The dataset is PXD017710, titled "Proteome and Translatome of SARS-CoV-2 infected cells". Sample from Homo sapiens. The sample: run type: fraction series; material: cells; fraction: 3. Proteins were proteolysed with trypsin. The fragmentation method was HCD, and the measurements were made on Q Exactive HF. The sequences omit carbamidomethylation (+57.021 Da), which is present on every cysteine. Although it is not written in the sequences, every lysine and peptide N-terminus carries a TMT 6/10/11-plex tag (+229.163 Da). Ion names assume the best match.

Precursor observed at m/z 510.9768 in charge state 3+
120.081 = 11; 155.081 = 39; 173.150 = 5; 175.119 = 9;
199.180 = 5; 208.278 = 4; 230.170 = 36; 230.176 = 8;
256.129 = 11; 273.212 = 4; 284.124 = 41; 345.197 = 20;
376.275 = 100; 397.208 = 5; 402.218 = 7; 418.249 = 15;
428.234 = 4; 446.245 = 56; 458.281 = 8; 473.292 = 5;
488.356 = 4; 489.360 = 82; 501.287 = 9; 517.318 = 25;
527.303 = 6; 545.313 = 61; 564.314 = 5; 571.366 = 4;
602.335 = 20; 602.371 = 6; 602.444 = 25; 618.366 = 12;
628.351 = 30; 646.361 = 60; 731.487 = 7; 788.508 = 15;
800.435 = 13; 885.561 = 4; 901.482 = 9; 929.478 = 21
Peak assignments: 376.275 y1+ +K, 489.360 y2+ +L, 602.444 y3+ +L, 731.487 y4+ +E, 788.508 y5+ +G, 885.561 y6+ +P, 345.197 b1+ +D, 446.245 b2+ +T, 545.313 b3+ +V, 646.361 b4+ +T, 800.435 b6+ +PG, 929.478 b7+ +E, 428.234 b2-H2O+, 527.303 b3-H2O+, 628.351 b4-H2O+, 418.249 a2+, 517.318 a3+, 618.366 a4+, 901.482 a7+, 155.081 int(PG), 256.129 int(TPG), 284.124 int(PGE), 397.208 int(PGEL), 230.170 cleaved tag
Candidates:
  DTVTPGELLK - 0.99
Mass error: +1.0 ppm
Explained intensity: 86%
Cleavages seen: 9 of 9
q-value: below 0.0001
Species: Homo sapiens
Neutral mass: 1529.909 Da